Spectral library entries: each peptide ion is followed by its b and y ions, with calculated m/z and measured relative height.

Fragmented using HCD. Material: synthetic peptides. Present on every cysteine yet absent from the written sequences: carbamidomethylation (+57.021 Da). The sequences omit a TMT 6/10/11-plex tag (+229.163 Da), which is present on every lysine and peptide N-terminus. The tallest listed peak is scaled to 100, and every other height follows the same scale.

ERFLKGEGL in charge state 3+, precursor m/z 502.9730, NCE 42
(992.598 13) y7+
(845.529 11) y6+
(775.466 37) b4+
(732.445 33) y5+
(662.382 5) b3+
(659.898 3) b7++
(595.377 8) b6++
(574.853 22) y8++
(515.314 11) b2+
(496.803 2) y7++
(375.187 2) y4+
(359.213 45) b1+
(331.695 12) b3++
(318.166 2) y3+
(258.161 92) b2++
(189.123 100) y2+
(132.102 89) y1+

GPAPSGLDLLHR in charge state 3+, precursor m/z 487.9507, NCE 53
(823.478 1) y7+
(696.388 7) b6+
(653.373 6) y5+
(639.366 9) b5+
(552.334 1) b4+
(538.346 15) y4+
(455.282 92) b3+
(425.262 11) y3+
(384.244 27) b2+
(312.178 14) y2+
(287.192 100) b1+
(175.119 49) y1+
(156.593 1) y2++

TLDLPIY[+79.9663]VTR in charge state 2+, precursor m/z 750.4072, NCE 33
(1325.696 3) b9+
(1224.648 2) b8+
(1169.597 6) y9+
(1125.579 4) b7+
(1056.513 6) y8+
(941.486 38) y7+
(882.550 8) b6+
(828.402 21) y6+
(769.466 2) b5+
(731.349 1) y5+
(672.413 36) b4+
(618.265 3) y4+
(559.329 100) b3+
(444.302 14) b2+
(375.235 5) y3+
(331.218 29) b1+
(276.167 11) y2+
(175.119 35) y1+

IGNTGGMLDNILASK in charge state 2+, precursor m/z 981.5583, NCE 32
(1619.862 22) y14+
(1586.841 7) b14+
(1562.841 4) y13+
(1499.809 17) b13+
(1448.798 9) y12+
(1428.772 25) b12+
(1347.750 15) y11+
(1315.688 25) b11+
(1290.729 7) y10+
(1233.707 5) y9+
(1202.604 26) b10+
(1102.667 14) y8+
(1088.561 71) b9+
(989.583 21) y7+
(973.534 100) b8+
(874.556 77) y6+
(860.450 27) b7+
(760.513 13) y5+
(729.409 16) b6+
(672.388 14) b5+
(647.429 50) y4+
(615.366 24) b4+
(534.345 72) y3+
(514.319 28) b3+
(463.308 73) y2+
(400.276 17) b2+
(376.276 46) y1+
(343.254 52) b1+

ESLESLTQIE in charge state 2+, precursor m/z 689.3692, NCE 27
(1117.594 100) b8+
(989.535 54) b7+
(888.488 87) b6+
(775.404 68) b5+
(688.371 47) b4+
(559.329 12) b3+
(490.251 7) y4+
(446.245 2) b2+
(389.203 8) y3+
(359.213 5) b1+
(261.145 51) y2+
(148.060 16) y1+

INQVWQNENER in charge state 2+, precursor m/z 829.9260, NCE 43
(1316.598 7) y10+
(1202.555 3) y9+
(1112.605 2) b7+
(1074.496 7) y8+
(998.562 3) b6+
(975.428 14) y7+
(870.503 12) b5+
(789.349 8) y6+
(684.424 60) b4+
(661.290 11) y5+
(585.356 100) b3+
(547.247 10) y4+
(457.297 57) b2+
(418.204 30) y3+
(343.254 44) b1+
(304.162 14) y2+
(175.119 78) y1+

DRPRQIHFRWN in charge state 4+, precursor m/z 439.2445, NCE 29
(627.336 33) y9++
(622.310 50) y4+
(479.279 33) b9+++
(470.594 50) y10+++
(378.223 50) b7+++
(377.730 17) b4++
(345.197 100) b1+
(294.842 33) b5+++
(251.153 67) b2++
(133.061 33) y1+

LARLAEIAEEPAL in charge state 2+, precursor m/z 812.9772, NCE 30
(1325.763 44) b10+
(1282.700 2) y12+
(1196.720 13) b9+
(1067.677 5) b8+
(996.640 5) b7+
(883.556 5) b6+
(754.514 2) b5+
(747.430 42) b12++
(711.911 36) b11++
(663.385 100) b10++
(598.864 32) b9++
(570.393 1) b3+
(534.342 7) b8++
(498.824 5) b7++
(442.282 6) b6++
(429.234 3) y4+
(343.254 2) b1+
(300.192 65) y3+
(203.139 9) y2+
(132.102 1) y1+

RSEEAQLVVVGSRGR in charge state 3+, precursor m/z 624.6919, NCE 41
(1142.637 4) b8+
(1043.568 9) b7+
(930.484 22) b6+
(829.500 8) y8+
(802.426 9) b5+
(743.902 7) y14++
(730.432 23) y7+
(670.890 4) b10++
(631.363 21) y6+
(621.356 9) b9++
(602.346 5) b3+
(571.822 26) b8++
(571.344 12) y11++
(532.295 15) y5+
(522.288 49) b7++
(471.796 5) y9++
(465.746 100) b6++
(415.254 8) y8++
(401.716 10) b5++
(386.271 6) b1+
(366.198 13) b4++
(365.720 6) y7++
(316.185 6) y6++
(232.140 6) y2+
(175.119 53) y1+

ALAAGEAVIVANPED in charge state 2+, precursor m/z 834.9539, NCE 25
(1309.768 29) b12+
(1195.725 20) b11+
(1124.688 20) b10+
(1025.619 26) b9+
(912.535 30) b8+
(813.467 12) b7+
(757.373 3) y7+
(742.430 4) b6+
(644.289 5) y6+
(556.366 3) b4+
(545.220 3) y5+
(485.328 2) b3+
(474.183 15) y4+
(360.140 100) y3+
(263.087 3) y2+

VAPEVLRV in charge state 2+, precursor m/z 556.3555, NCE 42
(838.524 12) b6+
(783.472 35) y7+
(725.440 48) b5+
(712.435 20) y6+
(626.371 100) b4+
(615.382 2) y5+
(497.816 10) b7++
(497.328 3) b3+
(486.340 25) y4+
(400.276 82) b2+
(387.271 27) y3+
(356.721 2) y6++
(329.239 72) b1+
(274.187 8) y2+
(118.086 2) y1+

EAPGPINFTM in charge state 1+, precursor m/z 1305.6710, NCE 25
(1156.620 15) b9+
(1055.572 21) b8+
(947.466 29) y9+
(908.504 18) b7+
(876.428 100) y8+
(794.461 24) b6+
(779.376 3) y7+
(722.354 6) y6+
(681.377 2) b5+
(584.324 14) b4+
(527.303 6) b3+
(430.250 40) b2+
(359.213 14) b1+